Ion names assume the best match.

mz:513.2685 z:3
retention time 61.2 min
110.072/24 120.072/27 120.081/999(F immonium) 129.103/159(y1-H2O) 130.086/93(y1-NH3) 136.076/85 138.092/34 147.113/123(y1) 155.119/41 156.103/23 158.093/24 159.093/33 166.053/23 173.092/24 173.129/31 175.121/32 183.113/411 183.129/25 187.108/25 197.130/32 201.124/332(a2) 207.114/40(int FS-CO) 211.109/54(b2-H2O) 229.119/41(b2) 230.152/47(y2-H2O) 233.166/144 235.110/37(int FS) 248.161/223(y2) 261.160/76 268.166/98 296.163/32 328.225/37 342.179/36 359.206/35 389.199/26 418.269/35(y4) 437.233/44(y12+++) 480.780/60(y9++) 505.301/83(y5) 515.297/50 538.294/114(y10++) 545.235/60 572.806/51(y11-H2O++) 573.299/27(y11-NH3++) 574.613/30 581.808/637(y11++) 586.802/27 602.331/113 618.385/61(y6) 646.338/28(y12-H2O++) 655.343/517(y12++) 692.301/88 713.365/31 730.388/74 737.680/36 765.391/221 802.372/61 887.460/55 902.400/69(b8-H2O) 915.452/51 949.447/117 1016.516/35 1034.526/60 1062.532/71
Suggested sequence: EVFSDRADLSGITK, 99%
PTMs: none
Formula: C66H108N18O24
Error: +3.4 ppm
Backbone bonds with an ion: 9 of 13
Residues the ladder does not order: E1-V2, R6-D8, G11-I12

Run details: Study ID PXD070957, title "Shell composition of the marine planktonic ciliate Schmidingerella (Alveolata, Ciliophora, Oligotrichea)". Recorded for this sample: organism: Schmidingerella; strain: SPMC 176; material: shells; medium: artificial seawater with f/2 medium, fed Heterocapsa triquetra and Isochrysis galbana; extract: proteinase K then trypsin digest. Protein cleavage by trypsin. Data were collected with HCD fragmentation on Q Exactive.